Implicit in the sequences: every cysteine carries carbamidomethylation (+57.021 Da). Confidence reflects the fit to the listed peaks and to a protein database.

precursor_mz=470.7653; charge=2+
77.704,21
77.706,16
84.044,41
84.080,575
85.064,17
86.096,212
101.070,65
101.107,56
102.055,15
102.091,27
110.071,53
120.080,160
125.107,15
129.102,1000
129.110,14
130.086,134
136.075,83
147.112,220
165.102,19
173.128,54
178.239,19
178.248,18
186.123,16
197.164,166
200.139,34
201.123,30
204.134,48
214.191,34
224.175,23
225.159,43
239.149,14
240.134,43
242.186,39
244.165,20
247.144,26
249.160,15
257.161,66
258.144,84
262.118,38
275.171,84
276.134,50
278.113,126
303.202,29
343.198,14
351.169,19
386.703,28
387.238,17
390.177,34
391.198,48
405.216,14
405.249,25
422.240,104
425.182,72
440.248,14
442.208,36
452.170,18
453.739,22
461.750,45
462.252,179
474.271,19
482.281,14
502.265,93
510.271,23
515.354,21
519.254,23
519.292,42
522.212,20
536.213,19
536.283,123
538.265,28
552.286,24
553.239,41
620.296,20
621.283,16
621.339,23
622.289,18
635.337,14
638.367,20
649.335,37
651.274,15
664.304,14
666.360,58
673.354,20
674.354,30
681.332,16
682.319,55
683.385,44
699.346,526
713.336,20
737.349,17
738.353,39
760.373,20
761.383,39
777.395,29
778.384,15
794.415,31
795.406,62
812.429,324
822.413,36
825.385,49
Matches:
#1 KIYNFQK (0.99)
Molecular formula: C45H69N11O11
Calculated mass: 939.5178 Da
Intensity explained: 77%
Bonds covered: 6 of 6
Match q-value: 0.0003
Stretches of unproven order: none
Peak labels: 147.112 [y1], 275.171 [y2], 422.240 [y3], 536.283 [y4], 699.346 [y5], 812.429 [y6], 242.186 [b2], 405.249 [b3], 519.292 [b4], 666.360 [b5], 794.415 [b6], 129.102 [y1-H2O], 130.086 [y1-NH3], 257.161 [y2-H2O], 258.144 [y2-NH3], 405.216 [y3-NH3], 519.254 [y4-NH3], 682.319 [y5-NH3], 795.406 [y6-NH3], 224.175 [b2-H2O], 225.159 [b2-NH3], 387.238 [b3-H2O], 502.265 [b4-NH3], 649.335 [b5-NH3], 777.395 [b6-NH3], 101.107 [a1], 214.191 [a2], 638.367 [a5], 462.252 [precursor-NH3++], 262.118 [int. NF], 276.134 [int. FQ], 278.113 [int. YN], 390.177 [int. NFQ], 391.198 [int. IYN], 425.182 [int. YNF], 538.265 [int. IYNF], 553.239 [int. YNFQ], 84.044 [imm Q-NH3], 84.080 [imm K-NH3], 86.096 [imm L/I], 101.070 [imm Q], 120.080 [imm F], 136.075 [imm Y]

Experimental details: Organism(s): Prevotella intermedia ATCC 25611 = DSM 20706. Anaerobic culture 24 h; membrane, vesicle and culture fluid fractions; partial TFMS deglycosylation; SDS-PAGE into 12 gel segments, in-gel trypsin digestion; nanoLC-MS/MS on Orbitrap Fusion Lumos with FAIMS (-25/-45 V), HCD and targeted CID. Proteins were digested with trypsin. Instrument: Orbitrap Fusion Lumos (fragmentation by HCD).